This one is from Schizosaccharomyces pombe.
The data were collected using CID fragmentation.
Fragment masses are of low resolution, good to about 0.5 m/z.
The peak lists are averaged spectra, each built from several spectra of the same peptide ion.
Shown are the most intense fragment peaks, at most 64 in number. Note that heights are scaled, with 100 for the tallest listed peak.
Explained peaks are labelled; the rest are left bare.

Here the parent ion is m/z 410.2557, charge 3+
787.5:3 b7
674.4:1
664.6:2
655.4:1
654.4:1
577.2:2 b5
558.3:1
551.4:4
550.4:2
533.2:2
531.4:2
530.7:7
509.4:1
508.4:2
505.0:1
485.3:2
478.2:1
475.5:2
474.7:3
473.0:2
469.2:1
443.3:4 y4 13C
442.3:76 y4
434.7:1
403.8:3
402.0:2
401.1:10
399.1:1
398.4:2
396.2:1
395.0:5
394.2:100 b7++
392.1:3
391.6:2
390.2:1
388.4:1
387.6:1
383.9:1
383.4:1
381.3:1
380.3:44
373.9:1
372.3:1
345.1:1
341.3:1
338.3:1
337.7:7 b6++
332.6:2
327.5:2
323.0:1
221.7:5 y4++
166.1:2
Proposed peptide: IHVINPIPLGR
How sure: firm
Could also be: none close
Monoisotopic mass: 1227.7452 Da; Bonds covered: 3 of 10; From protein: Homoserine kinase (thr1, O43056); Residues whose order the peaks leave open: I1-N5, P8-R11